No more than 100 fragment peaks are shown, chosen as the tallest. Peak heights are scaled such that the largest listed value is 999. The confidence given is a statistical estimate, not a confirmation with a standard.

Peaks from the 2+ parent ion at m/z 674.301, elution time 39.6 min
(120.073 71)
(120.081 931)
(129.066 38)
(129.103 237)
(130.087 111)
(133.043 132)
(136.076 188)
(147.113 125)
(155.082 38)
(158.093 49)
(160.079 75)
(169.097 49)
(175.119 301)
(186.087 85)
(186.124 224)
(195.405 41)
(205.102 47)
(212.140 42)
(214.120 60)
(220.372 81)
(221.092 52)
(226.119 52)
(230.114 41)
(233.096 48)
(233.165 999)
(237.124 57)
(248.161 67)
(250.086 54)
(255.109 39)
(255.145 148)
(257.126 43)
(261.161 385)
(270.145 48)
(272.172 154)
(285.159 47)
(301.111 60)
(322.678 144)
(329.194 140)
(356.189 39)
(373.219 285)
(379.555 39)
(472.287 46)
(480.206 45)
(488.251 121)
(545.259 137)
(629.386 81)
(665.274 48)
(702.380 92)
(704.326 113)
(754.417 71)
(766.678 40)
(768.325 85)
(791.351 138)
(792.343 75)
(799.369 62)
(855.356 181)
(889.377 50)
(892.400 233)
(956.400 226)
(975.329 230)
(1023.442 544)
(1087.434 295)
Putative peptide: FIMTSSEM(ox)TER, probability 99%
Modified residues: oxidation on M8
Calculated monoisotopic mass: 1346.5846 Da
Share of listed intensity explained: 52%
Backbone bonds with an ion: 5 of 10
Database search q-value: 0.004
Residues the ladder does not order: F1-I2, S6-E10
Fragment annotation: {"175.119": "y1", "768.325": "y6", "855.356": "y7", "956.400": "y8", "1087.434": "y9", "261.161": "b2", "158.093": "y1-NH3", "488.251": "y4-CH4SO", "704.326": "y6-CH4SO", "791.351": "y7-CH4SO", "892.400": "y8-CH4SO", "1023.442": "y9-CH4SO", "233.165": "a2", "120.081": "imm. F"}

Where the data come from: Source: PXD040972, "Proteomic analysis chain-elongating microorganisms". A chain-elongating enrichment culture dominated by Clostridium kluyveri was grown in batch bioreactors with ethanol as the only substrate (or with added acetate or butyrate) to test whether the catabolic stoichiometry shifts, for example to direct ethanol-to-hexanoate conversion. Whole-cell shotgun proteomics compared biomass from the inoculum with samples taken at the start of later metabolic phases of the ethanol-only batch, each injected in technical replicate. Experimental condition: organism: Clostridium kluyveri-dominated enrichment culture; material: cell pellet; medium: mineral medium. enzyme=trypsin. Fragmentation was carried out by HCD, with Q Exactive as the instrument.